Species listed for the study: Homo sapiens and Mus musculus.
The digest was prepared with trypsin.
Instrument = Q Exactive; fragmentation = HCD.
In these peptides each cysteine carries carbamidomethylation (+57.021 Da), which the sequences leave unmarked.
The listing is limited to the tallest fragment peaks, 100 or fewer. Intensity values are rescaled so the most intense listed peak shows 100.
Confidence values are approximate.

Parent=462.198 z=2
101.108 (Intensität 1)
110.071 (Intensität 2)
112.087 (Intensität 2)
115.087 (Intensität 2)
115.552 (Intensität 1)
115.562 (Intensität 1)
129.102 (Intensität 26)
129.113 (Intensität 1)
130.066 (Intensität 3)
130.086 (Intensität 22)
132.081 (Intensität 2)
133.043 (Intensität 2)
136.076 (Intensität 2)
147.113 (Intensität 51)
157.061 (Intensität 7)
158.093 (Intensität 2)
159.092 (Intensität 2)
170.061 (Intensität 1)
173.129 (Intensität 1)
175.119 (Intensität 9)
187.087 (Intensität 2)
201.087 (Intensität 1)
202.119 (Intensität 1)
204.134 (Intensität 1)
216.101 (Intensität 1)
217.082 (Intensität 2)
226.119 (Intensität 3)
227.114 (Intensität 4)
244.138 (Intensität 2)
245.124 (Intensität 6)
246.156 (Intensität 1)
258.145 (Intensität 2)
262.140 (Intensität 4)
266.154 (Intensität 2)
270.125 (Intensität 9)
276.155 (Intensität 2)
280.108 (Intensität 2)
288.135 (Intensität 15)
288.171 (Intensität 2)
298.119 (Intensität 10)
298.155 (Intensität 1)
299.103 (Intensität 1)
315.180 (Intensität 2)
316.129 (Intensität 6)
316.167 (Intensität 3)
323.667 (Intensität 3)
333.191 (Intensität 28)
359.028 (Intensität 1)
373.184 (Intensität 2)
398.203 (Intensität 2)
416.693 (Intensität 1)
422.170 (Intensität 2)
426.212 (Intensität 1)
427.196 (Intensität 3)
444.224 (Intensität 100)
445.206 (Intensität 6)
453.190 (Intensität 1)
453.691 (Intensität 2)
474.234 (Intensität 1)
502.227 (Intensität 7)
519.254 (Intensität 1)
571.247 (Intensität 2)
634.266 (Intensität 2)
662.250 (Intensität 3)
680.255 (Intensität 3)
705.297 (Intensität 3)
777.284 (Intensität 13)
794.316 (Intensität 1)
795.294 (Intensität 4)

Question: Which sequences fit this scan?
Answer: SREECDK
Reliability: 0.95
Other candidates: none close

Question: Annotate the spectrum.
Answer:
| m/z | ion |
|---|---|
| 147.11 | y1 |
| 262.14 | y2 |
| 422.17 | y3 |
| 680.26 | y5 |
| 244.14 | b2 |
| 373.18 | b3 |
| 502.23 | b4 |
| 662.25 | b5 |
| 777.28 | b6 |
| 129.10 | y1-18 |
| 130.09 | y1-17 |
| 227.11 | b2-17 |
| 474.23 | a4 |
| 634.27 | a5 |
| 453.19 | prec-18^2 |
| 101.11 | K immonium |
| 112.09 | R-17 immonium |
| 129.11 | R immonium |
| 133.04 | C(cam) immonium |